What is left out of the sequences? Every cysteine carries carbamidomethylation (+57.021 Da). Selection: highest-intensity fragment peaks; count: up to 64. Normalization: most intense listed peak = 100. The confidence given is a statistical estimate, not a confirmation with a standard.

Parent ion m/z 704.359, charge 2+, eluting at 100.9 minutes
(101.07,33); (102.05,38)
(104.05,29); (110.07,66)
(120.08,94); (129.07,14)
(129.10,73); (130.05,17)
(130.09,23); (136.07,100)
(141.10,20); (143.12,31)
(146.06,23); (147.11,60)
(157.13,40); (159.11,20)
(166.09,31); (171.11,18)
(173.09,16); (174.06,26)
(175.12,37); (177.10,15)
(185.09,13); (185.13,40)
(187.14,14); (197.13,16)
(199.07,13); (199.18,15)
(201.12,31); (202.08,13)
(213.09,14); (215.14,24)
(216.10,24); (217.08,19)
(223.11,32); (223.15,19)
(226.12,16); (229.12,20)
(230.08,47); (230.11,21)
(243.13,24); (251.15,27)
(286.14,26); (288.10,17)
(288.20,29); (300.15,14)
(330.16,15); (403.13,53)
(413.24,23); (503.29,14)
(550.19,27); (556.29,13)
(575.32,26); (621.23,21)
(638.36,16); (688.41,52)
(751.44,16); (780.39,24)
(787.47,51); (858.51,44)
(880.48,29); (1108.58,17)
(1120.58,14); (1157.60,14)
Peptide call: [Acetyl]-MNDFAVLNTGRK (0.99)
Modifications: acetylation on the N-terminus | Calculated mass: 1406.6976 Da | Matched intensity: 35% | Bonds covered: 8 of 11 | Protein: alcohol dehydrogenase (NADP(+)) (AKR1A1, A0A671UXD9) | Location: 36-47 | Measured neutral mass: 1406.703 Da
Fragment matches:
(101.07,33) "?"; (102.05,38) "?"
(104.05,29) "Imm-M"; (110.07,66) "?"
(120.08,94) "Imm-F"; (129.07,14) "?"
(129.10,73) "y1-H2O"; (130.05,17) "?"
(130.09,23) "y1-NH3"; (136.07,100) "?"
(141.10,20) "?"; (143.12,31) "?"
(146.06,23) "a1"; (147.11,60) "y1"
(157.13,40) "?"; (159.11,20) "?"
(166.09,31) "?"; (171.11,18) "?"
(173.09,16) "?"; (174.06,26) "b1"
(175.12,37) "?"; (177.10,15) "?"
(185.09,13) "?"; (185.13,40) "?"
(187.14,14) "?"; (197.13,16) "?"
(199.07,13) "?"; (199.18,15) "?"
(201.12,31) "?"; (202.08,13) "?"
(213.09,14) "?"; (215.14,24) "?"
(216.10,24) "?"; (217.08,19) "?"
(223.11,32) "?"; (223.15,19) "?"
(226.12,16) "?"; (229.12,20) "?"
(230.08,47) "?"; (230.11,21) "?"
(243.13,24) "?"; (251.15,27) "?"
(286.14,26) "?"; (288.10,17) "b2"
(288.20,29) "?"; (300.15,14) "?"
(330.16,15) "?"; (403.13,53) "b3"
(413.24,23) "?"; (503.29,14) "y9++"
(550.19,27) "b4"; (556.29,13) "?"
(575.32,26) "y5"; (621.23,21) "b5"
(638.36,16) "?"; (688.41,52) "y6"
(751.44,16) "?"; (780.39,24) "?"
(787.47,51) "y7"; (858.51,44) "y8"
(880.48,29) "?"; (1108.58,17) "?"
(1120.58,14) "?"; (1157.60,14) "?"

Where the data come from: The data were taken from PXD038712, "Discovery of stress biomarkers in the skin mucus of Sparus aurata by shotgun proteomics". In terms of species, the sample is from Sparus aurata. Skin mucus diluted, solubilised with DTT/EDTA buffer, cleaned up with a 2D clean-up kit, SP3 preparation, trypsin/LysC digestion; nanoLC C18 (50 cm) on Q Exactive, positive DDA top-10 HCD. The sample: material: skin mucus; treatment: hypoxia. Digestion was done with trypsin. The data come from Q Exactive.